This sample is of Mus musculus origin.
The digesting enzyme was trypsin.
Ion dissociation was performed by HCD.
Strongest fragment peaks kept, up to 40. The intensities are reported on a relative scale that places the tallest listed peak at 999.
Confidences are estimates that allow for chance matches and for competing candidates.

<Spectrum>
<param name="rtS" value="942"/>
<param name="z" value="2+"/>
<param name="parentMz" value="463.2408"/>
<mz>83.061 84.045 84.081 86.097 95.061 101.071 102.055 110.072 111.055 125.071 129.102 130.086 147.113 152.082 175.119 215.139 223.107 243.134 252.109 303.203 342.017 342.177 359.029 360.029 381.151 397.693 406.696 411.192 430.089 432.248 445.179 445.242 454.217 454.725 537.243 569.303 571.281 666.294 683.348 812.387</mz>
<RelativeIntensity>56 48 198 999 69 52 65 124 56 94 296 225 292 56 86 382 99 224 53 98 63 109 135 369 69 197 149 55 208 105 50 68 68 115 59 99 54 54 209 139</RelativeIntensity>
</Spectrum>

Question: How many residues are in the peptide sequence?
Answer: It has 8 residues.

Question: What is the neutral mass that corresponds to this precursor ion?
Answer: By the relation M = (m/z − 1.00728) × 2, M is 924.467 Da.

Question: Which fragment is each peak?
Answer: 147.113 (y1 +K), 303.203 (y3 +GV), 432.248 (y4 +E), 569.303 (y5 +H), 683.348 (y6 +N), 342.177 (y6++), 812.387 (y7 +E), 406.696 (y7++), 243.134 (b2 +IE), 129.102 (y1-H2O), 130.086 (y1-NH3), 397.693 (y7-H2O++), 215.139 (a2), 454.725 (precursor-NH3++), 252.109 (int. NH), 381.151 (int. ENH), 84.045 (imm. E-H2O), 84.081 (imm. K-NH3), 86.097 (imm. L/I), 102.055 (imm. E), 110.072 (imm. H)

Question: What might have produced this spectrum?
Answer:
* IENHEGVK, probability 99%